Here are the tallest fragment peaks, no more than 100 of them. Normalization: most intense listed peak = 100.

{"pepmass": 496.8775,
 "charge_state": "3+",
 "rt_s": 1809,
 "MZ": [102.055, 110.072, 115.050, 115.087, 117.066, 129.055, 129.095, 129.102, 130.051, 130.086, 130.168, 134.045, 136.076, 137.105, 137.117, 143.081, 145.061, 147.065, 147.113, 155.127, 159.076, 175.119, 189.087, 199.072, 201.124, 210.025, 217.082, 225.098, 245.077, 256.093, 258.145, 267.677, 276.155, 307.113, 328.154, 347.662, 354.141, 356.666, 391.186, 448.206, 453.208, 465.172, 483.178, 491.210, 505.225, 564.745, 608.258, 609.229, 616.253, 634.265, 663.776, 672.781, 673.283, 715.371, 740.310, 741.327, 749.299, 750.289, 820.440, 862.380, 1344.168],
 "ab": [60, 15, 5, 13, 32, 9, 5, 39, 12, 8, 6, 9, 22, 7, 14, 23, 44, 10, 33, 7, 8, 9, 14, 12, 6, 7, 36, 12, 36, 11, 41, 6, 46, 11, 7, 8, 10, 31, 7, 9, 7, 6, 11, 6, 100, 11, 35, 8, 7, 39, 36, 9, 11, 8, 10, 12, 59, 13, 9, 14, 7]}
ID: GSESHELN[+0.9840]EGGDEK, 0.99
PTMs: deamidation on N8
Chemical formula: C58H89N17O29
Calculated monoisotopic mass: 1487.6012 Da
Intensity explained: 72%
Cleavages seen: 11 of 13
From protein: F-actin-uncapping protein LRRC16A (CARMIL1, Q5VZK9)
Protein's organism: Homo sapiens
Residues whose order the peaks leave open: G1-S2, H5-E6
Assigned peaks: {"505.225": "y5", "102.055": "imm E", "749.299": "y7", "276.155": "y2", "145.061": "b2", "258.145": "y2-H2O", "634.265": "y6", "129.102": "y1-H2O", "663.776": "y12-H2O++", "245.077": "int N[+0.9840]E", "217.082": "int SE", "608.258": "y11++", "147.113": "y1", "117.066": "a2", "110.072": "imm H", "189.087": "int SE-CO", "862.380": "y8", "225.098": "int SH", "199.072": "int SE-H2O", "564.745": "y10++", "256.093": "b3-H2O", "673.283": "y12++ M+1", "740.310": "b7", "354.141": "int ESH", "448.206": "y4", "672.781": "y12++", "130.086": "y1-NH3", "609.229": "b6-H2O", "616.253": "y6-H2O", "391.186": "y3", "115.050": "int GG"}

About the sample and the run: Biological source: Homo sapiens. The digestion used trypsin. The spectra were recorded with HCD fragmentation.